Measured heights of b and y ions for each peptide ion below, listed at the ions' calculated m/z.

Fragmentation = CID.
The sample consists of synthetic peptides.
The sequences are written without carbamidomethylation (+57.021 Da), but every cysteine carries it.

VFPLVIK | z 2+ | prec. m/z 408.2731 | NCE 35
569.402|1.00 "y5"
247.144|0.39 "b2"
285.205|0.07 "y5^2"
716.471|0.02 "y6"
358.739|0.01 "y6^2"
359.265|0.01 "y3"
669.433|0.01 "b6"
472.349|0.01 "y4"
260.197|0.01 "y2"
556.349|0.01 "b5"
344.197|0.01 "b3"
147.113|0.01 "y1"
457.281|0.01 "b4"

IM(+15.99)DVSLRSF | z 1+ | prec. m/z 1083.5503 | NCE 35
708.404|1.00 "y6"
823.431|0.11 "y7"
918.471|0.11 "b8"
831.439|0.08 "b7"
609.336|0.04 "y5"
522.303|0.02 "y4"
409.219|0.01 "y3"
675.338|0.01 "b6"
562.254|0.01 "b5"
475.222|0.01 "b4"
970.466|0.01 "y8"
376.154|0.01 "b3"

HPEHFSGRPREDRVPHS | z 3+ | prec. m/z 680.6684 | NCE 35
838.922|1.00 "y14^2"
839.401|1.00 "y7"
903.443|0.44 "y15^2"
648.289|0.34 "b5"
951.970|0.27 "y16^2"
235.119|0.17 "b2"
723.337|0.16 "b12^2"
595.331|0.15 "y5"
710.358|0.11 "y6"
850.922|0.09 "b14^2"
546.781|0.07 "y9^2"
770.392|0.07 "y13^2"
653.342|0.06 "y11^2"
624.831|0.06 "y10^2"
665.824|0.05 "b11^2"
899.448|0.05 "b15^2"
696.858|0.04 "y12^2"
801.388|0.03 "b13^2"
364.162|0.02 "b3"
340.162|0.02 "y3"
948.443|0.02 "b8"
501.220|0.01 "b4"
735.321|0.01 "b6"
792.342|0.01 "b7"
474.725|0.01 "b8^2"
439.230|0.01 "y4"
243.109|0.01 "y2"
1092.554|0.01 "y9"
1201.597|0.01 "b10"
498.254|0.01 "y8^2"
420.204|0.01 "y7^2"
1045.496|0.01 "b9"
1330.640|0.01 "b11"
1445.667|0.01 "b12"
1248.656|0.01 "y10"

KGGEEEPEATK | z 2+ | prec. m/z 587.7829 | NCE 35
1046.464|1.00 "y10"
545.293|0.63 "y5"
856.368|0.45 "b8"
319.198|0.30 "y3"
803.378|0.23 "y7"
1028.453|0.23 "b10"
927.405|0.20 "b9"
630.273|0.20 "b6"
248.160|0.19 "y2"
989.442|0.18 "y9"
674.336|0.11 "y6"
514.730|0.10 "b10^2"
501.230|0.07 "b5"
372.188|0.07 "b4"
523.735|0.06 "y10^2"
932.421|0.05 "y8"
428.688|0.04 "b8^2"
402.193|0.03 "y7^2"

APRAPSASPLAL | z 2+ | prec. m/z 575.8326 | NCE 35
510.285|1.00 "b11^2"
474.767|0.32 "b10^2"
738.389|0.21 "b8"
413.276|0.17 "y4"
418.225|0.06 "b9^2"
948.526|0.05 "b10"
651.357|0.05 "b7"
500.308|0.04 "y5"
396.235|0.02 "b4"
203.139|0.02 "y2"
755.430|0.01 "y8"
325.198|0.01 "b3"
826.467|0.01 "y9"
540.314|0.01 "y11^2"
580.320|0.01 "b6"
1019.563|0.01 "b11"
316.223|0.01 "y3"
493.288|0.01 "b5"
982.568|0.01 "y10"
835.442|0.01 "b9"
658.377|0.01 "y7"
326.182|0.01 "b7^2"
169.097|0.01 "b2"

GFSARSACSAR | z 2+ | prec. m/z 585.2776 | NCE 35
651.288|1.00 "y6"
995.436|0.82 "b10"
878.426|0.67 "y8"
564.256|0.43 "y5"
519.267|0.43 "b5"
493.219|0.32 "y4"
419.187|0.29 "b8^2"
556.767|0.27 "y10^2"
439.717|0.27 "y8^2"
175.119|0.23 "y1"
924.399|0.23 "b9"
837.367|0.21 "b8"
292.129|0.18 "b3"
677.337|0.17 "b7"
483.233|0.16 "y9^2"
333.188|0.14 "y3"
205.097|0.10 "b2"
606.299|0.09 "b6"
404.198|0.09 "y7^2"
246.156|0.07 "y2"
965.458|0.05 "y9"
498.222|0.05 "b10^2"
260.137|0.03 "b5^2"
339.172|0.02 "b7^2"
807.389|0.02 "y7"
326.148|0.02 "y6^2"
363.166|0.01 "b4"

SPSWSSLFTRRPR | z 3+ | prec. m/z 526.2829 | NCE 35
696.878|1.00 "y11^2"
516.807|0.34 "y8^2"
653.339|0.32 "b11^2"
653.362|0.32 "y10^2"
560.323|0.30 "y9^2"
185.092|0.07 "b2"
745.352|0.06 "b7"
745.405|0.06 "y12^2"
701.865|0.06 "b12^2"
575.288|0.05 "b10^2"
272.124|0.03 "b3"
272.172|0.03 "y2"
473.291|0.03 "y7^2"
458.203|0.02 "b4"
632.267|0.02 "b6"
416.749|0.02 "y6^2"
175.119|0.02 "y1"
428.273|0.01 "y3"
343.214|0.01 "y5^2"
545.235|0.01 "b5"
685.422|0.01 "y5"
584.374|0.01 "y4"
214.640|0.01 "y3^2"
832.490|0.01 "y6"
892.420|0.01 "b8"
1149.569|0.01 "b10"
1032.606|0.01 "y8"
945.574|0.01 "y7"
993.468|0.01 "b9"
1119.638|0.01 "y9"

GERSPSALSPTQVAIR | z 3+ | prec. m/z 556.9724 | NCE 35
392.737|1.00 "y7^2"
443.225|0.99 "b9^2"
784.468|0.95 "y7"
436.253|0.61 "y8^2"
885.442|0.49 "b9"
399.709|0.42 "b8^2"
798.410|0.31 "b8"
871.500|0.23 "y8"
691.357|0.22 "b14^2"
747.899|0.21 "b15^2"
655.839|0.18 "b13^2"
685.326|0.13 "b7"
542.275|0.12 "b11^2"
606.304|0.11 "b12^2"
359.240|0.11 "y3"
687.415|0.11 "y6"
492.795|0.11 "y9^2"
458.309|0.10 "y4"
586.367|0.09 "y5"
491.751|0.07 "b10^2"
288.203|0.06 "y2"
741.923|0.05 "y14^2"
528.314|0.04 "y10^2"
614.289|0.04 "b6"
175.119|0.03 "y1"
430.204|0.03 "b4"
343.167|0.03 "b7^2"
343.172|0.03 "b3"
527.257|0.02 "b5"
344.211|0.01 "y6^2"
984.584|0.01 "y9"
187.071|0.01 "b2"
571.830|0.01 "y11^2"
264.132|0.01 "b5^2"
293.687|0.01 "y5^2"
806.444|0.01 "y15^2"
1055.621|0.01 "y10"
982.495|0.01 "b10"
1083.543|0.01 "b11"
172.090|0.01 "b3^2"

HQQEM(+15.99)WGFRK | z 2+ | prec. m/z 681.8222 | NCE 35
608.769|1.00 "b9^2"
1097.520|0.92 "y8"
613.293|0.80 "y9^2"
969.461|0.41 "y7"
670.261|0.32 "b5"
266.125|0.28 "b2"
523.226|0.27 "b4"
507.304|0.25 "y4"
840.419|0.23 "y6"
1225.578|0.19 "y9"
693.383|0.16 "y5"
856.341|0.09 "b6"
450.282|0.09 "y3"
1060.431|0.08 "b8"
394.183|0.07 "b3"
303.214|0.07 "y2"
913.362|0.06 "b7"
457.185|0.05 "b7^2"
549.263|0.05 "y8^2"
485.234|0.04 "y7^2"
335.634|0.03 "b5^2"
420.713|0.02 "y6^2"
347.195|0.01 "y5^2"

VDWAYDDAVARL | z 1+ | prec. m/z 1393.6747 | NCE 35
1179.579|1.00 "y10"
529.346|0.15 "y5"
644.373|0.15 "y6"
1262.580|0.06 "b11"
993.500|0.01 "y9"
936.373|0.01 "b8"
759.400|0.01 "y7"
1035.442|0.01 "b9"
1106.479|0.01 "b10"
922.463|0.01 "y8"
1294.606|0.01 "y11"
750.309|0.01 "b6"
472.219|0.01 "b4"
635.282|0.01 "b5"
865.336|0.01 "b7"
458.309|0.01 "y4"
401.182|0.01 "b3"

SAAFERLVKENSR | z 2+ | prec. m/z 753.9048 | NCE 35
501.296|1.00 "y8^2"
501.790|1.00 "b9^2"
845.484|0.74 "y7"
874.478|0.63 "b8"
376.194|0.55 "y3"
1002.573|0.55 "b9"
1131.616|0.51 "b10"
732.400|0.50 "y6"
633.331|0.46 "y5"
662.326|0.38 "b6"
505.237|0.27 "y4"
674.870|0.24 "y11^2"
1332.691|0.19 "b12"
775.410|0.16 "b7"
666.849|0.14 "b12^2"
1245.659|0.11 "b11"
710.389|0.11 "y12^2"
639.352|0.11 "y10^2"
623.333|0.09 "b11^2"
506.225|0.08 "b5"
565.817|0.07 "y9^2"
377.182|0.07 "b4"
262.151|0.07 "y2"
566.311|0.05 "b10^2"
230.114|0.04 "b3"
423.246|0.03 "y7^2"
1001.585|0.03 "y8"
1130.628|0.02 "y9"
388.208|0.01 "b7^2"
1348.733|0.01 "y11"
1277.696|0.01 "y10"

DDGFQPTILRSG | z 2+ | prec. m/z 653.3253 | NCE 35
743.441|1.00 "y7"
563.210|0.44 "b5"
432.257|0.25 "y4"
871.500|0.22 "y8"
435.151|0.18 "b4"
572.293|0.12 "b10^2"
874.394|0.11 "b8"
545.341|0.11 "y5"
319.172|0.11 "y3"
615.809|0.09 "b11^2"
987.478|0.08 "b9"
288.083|0.07 "b3"
538.298|0.05 "y10^2"
436.253|0.05 "y8^2"
761.310|0.02 "b7"
646.388|0.02 "y6"
1143.579|0.02 "b10"
595.812|0.02 "y11^2"
231.061|0.02 "b2"
509.788|0.01 "y9^2"
1075.589|0.01 "y10"
1018.568|0.01 "y9"
372.224|0.01 "y7^2"
660.262|0.01 "b6"
323.698|0.01 "y6^2"
1190.616|0.01 "y11"

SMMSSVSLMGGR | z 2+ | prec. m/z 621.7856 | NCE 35
893.451|1.00 "y9"
420.202|0.98 "y4"
512.749|0.79 "y10^2"
1024.491|0.75 "y10"
719.387|0.65 "y7"
289.162|0.60 "y3"
806.419|0.59 "y8"
533.286|0.55 "y5"
954.409|0.27 "b9"
823.369|0.22 "b8"
219.080|0.21 "b2"
350.120|0.17 "b3"
710.285|0.16 "b7"
437.152|0.16 "b4"
524.184|0.13 "b5"
1011.431|0.10 "b10"
232.140|0.08 "y2"
578.270|0.07 "y11^2"
360.197|0.04 "y7^2"
1068.452|0.04 "b11"
447.229|0.02 "y9^2"
175.119|0.01 "y1"
620.318|0.01 "y6"